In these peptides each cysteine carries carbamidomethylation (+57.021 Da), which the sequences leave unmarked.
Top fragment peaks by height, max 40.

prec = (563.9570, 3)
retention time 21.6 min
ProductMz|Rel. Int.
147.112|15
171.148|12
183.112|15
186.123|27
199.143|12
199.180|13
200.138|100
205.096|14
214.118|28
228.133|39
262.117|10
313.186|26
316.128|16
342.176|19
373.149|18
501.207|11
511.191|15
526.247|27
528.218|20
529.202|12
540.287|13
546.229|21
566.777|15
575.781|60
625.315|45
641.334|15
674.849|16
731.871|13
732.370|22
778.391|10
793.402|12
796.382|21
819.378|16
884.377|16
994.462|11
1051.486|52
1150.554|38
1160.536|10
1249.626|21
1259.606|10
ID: NLNVVVGSEHTHGAQK, 0.99
Modified residues: none
Calculated monoisotopic mass: 1688.8594 Da
Mass error: -6.1 ppm
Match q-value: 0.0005
Organism: Flavobacterium johnsoniae
Stretches of unproven order: N1-L2, S8-E9, H12-Q15
Peak labels: 147.11 y(1) | 171.15 VV-CO internal | 186.12 NV-CO internal | 199.14 VV internal | 200.14 a(2) | 214.12 NV internal | 228.13 b(2) | 313.19 NVV internal | 342.18 b(3) | 526.25 y(10)²⁺ | 540.29 y(5) | 566.78 y(11)-H2O²⁺ | 575.78 y(11)²⁺ | 625.32 y(12)²⁺ | 641.33 y(6) | 674.85 y(13)²⁺ | 731.87 y(14)²⁺ | 732.37 y(14)²⁺ iso1 | 778.39 y(7) | 994.46 y(9) | 1051.49 y(10) | 1150.55 y(11) | 1249.63 y(12)

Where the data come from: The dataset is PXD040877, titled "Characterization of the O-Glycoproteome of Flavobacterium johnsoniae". Species: Flavobacterium johnsoniae UW101. Experimental condition: strain: UW101; material: soluble fraction; extract: SDS-PAGE gel bands, trypsin digest. Proteins were digested with trypsin. The mass spectrometer used for acquisition was Orbitrap Fusion Lumos.